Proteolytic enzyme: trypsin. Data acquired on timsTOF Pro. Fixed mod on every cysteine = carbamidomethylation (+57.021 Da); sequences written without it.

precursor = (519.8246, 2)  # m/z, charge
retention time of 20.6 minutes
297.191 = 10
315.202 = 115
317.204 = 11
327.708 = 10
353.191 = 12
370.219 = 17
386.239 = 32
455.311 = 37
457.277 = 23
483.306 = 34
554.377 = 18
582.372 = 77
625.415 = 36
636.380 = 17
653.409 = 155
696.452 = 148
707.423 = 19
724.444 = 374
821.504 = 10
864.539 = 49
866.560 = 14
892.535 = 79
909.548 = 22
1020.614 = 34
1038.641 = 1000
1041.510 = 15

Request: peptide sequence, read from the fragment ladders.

With a charge of 2+, the precursor at m/z 519.8246 amounts to 1037.635 Da as a neutral molecule.

Series: y; read from: C-terminus; start: water plus a proton (19.018):
y 315.202: +296.184 = a gap, left open
y 386.239: +71.037 = A
y 457.277: +71.038 = A
Delta mass, final y ion to intact peptide (MH+): 581.36 = a gap, left open

b series from the N-terminal end, starting value H+ (1.007):
b 370.219: +369.212 = a gap, left open
b 483.306: +113.087 = L/I
b 582.372: +99.066 = V
b 653.409: +71.037 = A
b 724.444: +71.035 = A
b 821.504: +97.060 = P
b 892.535: +71.031 = A
Last b -> MH+ - H2O (whole peptide): 128.10 = K

Combined: (369.212 Da)LVAAPAK. These steps give only the mass of each gap. Leu and Ile weigh the same, so both are written L.

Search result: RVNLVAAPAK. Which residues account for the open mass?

369.212: RVN, 369.212 by calculation
Peptide mass: 1037.635 Da (calculated).

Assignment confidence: confident
Fragment assignments: 1038.64 p | 724.44 b7 | 653.41 b6 | 696.45 a7 | 315.20 y3 | 892.54 b9 | 582.37 b5 | 864.54 a9 | 455.31 a4 | 625.42 a6 | 483.31 b4 | 386.24 y4 | 457.28 y5 | 707.42 b7-NH3 | 554.38 a5 | 636.38 b6-NH3 | 370.22 b3 | 353.19 b3-NH3 | 297.19 y3-H2O | 821.50 b8